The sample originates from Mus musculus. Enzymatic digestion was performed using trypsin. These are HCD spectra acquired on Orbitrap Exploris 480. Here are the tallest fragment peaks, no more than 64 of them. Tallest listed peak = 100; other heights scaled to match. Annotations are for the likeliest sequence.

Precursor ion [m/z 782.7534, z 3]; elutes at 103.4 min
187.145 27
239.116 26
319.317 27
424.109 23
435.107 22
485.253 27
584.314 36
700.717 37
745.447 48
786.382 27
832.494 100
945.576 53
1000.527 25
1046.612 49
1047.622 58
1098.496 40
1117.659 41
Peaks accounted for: 239.116 = TH internal, 485.253 = b4, 584.314 = b5, 745.447 = y6, 786.382 = b7, 832.494 = y7, 945.576 = y8, 1046.612 = y9, 1047.622 = y9 isotope, 1098.496 = b10-H2O, 1117.659 = y10
Putative peptide: FVTHVSDWGSLATISTIKEVR
Conf.: 90%
Theoretical neutral mass: 2345.2379 Da; Explained intensity: 76%; Measured neutral mass: 2345.238 Da; Order taken from the database: F1-H4, S6-D7, W8-L11, T16-R21